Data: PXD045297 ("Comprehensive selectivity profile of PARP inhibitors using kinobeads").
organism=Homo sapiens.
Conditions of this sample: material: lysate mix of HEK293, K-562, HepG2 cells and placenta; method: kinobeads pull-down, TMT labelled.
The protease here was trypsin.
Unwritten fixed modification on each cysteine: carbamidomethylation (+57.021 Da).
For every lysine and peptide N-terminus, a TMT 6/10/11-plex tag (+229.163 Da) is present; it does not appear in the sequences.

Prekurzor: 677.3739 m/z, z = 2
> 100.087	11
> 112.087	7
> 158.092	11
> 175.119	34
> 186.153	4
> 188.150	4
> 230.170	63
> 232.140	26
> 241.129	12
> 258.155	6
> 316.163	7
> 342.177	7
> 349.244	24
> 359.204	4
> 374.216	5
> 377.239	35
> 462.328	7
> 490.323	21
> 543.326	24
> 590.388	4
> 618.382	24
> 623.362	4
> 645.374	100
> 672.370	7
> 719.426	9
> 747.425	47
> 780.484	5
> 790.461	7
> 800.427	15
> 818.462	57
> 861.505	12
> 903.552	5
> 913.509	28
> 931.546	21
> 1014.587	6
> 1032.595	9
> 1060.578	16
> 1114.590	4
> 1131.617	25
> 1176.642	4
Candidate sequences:
1. FLQEALTM[Oxidation]R (high, 99%)
Calculated monoisotopic mass: 1352.7325 Da
Precursor mass error: +0.5 ppm
Matched intensity: 80%
Bond coverage: 8 of 8
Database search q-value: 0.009
Protein match: Focal adhesion kinase 1 (PTK2, Q05397)
Residues: 468-476
Precursor neutral mass: 1352.733 Da
Residues whose order the peaks leave open: none
Identified fragments:
  112.087 imm(R-17)
  158.092 y1-17
  175.119 y1
  230.170 cleaved tag
  258.155 y2-64
  349.244 a1
  359.204 y3-64
  377.239 b1
  462.328 a2
  490.323 b2
  543.326 y5-64
  590.388 a3
  618.382 b3
  645.374 precursor-64(2+)
  672.370 y6-64
  719.426 a4
  747.425 b4
  790.461 a5
  800.427 y7-64
  818.462 b5
  903.552 a6
  913.509 y8-64
  931.546 b6
  1014.587 b7-18
  1032.595 b7